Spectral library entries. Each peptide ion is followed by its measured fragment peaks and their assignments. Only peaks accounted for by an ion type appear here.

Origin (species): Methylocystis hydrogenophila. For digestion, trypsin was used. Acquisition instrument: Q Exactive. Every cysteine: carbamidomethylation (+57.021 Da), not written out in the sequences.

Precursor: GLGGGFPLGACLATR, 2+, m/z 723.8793
120.081	19	immonium F
143.118	11	a2
171.113	7	b2
173.092	3	int(AT)
175.119	11	y1
183.149	9	int(PL-CO)
211.144	4	int(PL)
228.134	4	b3
276.167	3	y2
347.203	3	y3
461.250	28	a6
471.235	10	b6-H2O
479.761	25	y9^2+
489.243	6	b6
553.295	4	y10^2+
620.321	5	y5
691.353	5	y6
748.377	27	y7
861.466	6	y8
958.514	100	y9
1105.576	4	y10
1162.598	4	y11
Confidence: 0.99

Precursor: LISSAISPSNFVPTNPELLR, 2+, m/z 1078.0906
175.119	7	y1
199.181	9	a2
201.123	3	int(IS)
227.175	11	b2
228.098	6	int(SSA-H2O)
246.109	5	int(SSA)
254.150	3	int(SAI-H2O)
272.161	3	int(SAI)
288.203	3	y2
299.136	3	int(PSN)
314.208	5	b3
359.193	21	int(ISSA)
383.229	4	b4-H2O
401.287	3	y3
410.200	5	int(PTNP)
444.281	8	a5
454.266	18	b5-H2O
472.277	29	b5
545.272	6	int(PSNFV)
557.365	3	a6
567.353	4	b6-H2O
585.362	7	b6
627.382	16	y5
654.381	5	b7-H2O
672.393	8	b7
741.425	3	y6
742.403	6	y13^2+
785.910	3	y14^2+
922.503	2	y8-NH3
939.526	100	y8
1038.595	19	y9
1117.597	3	b11
1118.594	3	b11 M+1
1185.663	8	y10
1299.716	4	y11
1386.734	7	y12
1466.761	4	y13-NH3
1483.792	91	y13
1552.803	3	y14-H2O
1553.805	5	y14-NH3
1570.823	63	y14
1683.909	16	y15
1754.934	3	y16
Confidence: 0.99

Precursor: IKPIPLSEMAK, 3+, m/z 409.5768
86.097	74	immonium L/I
102.055	3	immonium E
104.053	9	immonium M
129.102	77	y1-H2O
130.086	12	y1-NH3
147.113	27	y1
183.149	82	int(PI-CO)
189.087	7	int(SE-CO)
200.140	7	y2-H2O
201.123	4	y2-NH3
211.144	23	int(PI)
217.082	26	int(SE)
218.150	33	y2
242.186	6	b2
275.191	14	b5^2+
283.137	2	y5^2+
298.175	4	int(PLS)
311.245	9	a3
321.229	4	b3-H2O
322.212	12	b3-NH3
330.166	3	int(LSE)
339.239	30	b3
348.122	20	int(SEM)
349.191	34	y3
379.202	6	y7-H2O^2+
388.204	18	y7^2+
419.159	8	int(SEMA)
421.279	2	int(PIPL)
424.327	2	a4
427.220	4	int(PLSE)
435.297	18	b4-NH3
452.323	20	b4
460.223	7	y4-H2O
478.233	14	y4
547.252	4	y5-H2O
549.378	11	b5
557.320	4	y10^2+
558.263	2	int(PLSEM)
565.265	100	y5
678.349	32	y6
757.391	12	y7-H2O
775.401	26	y7
Confidence: 0.99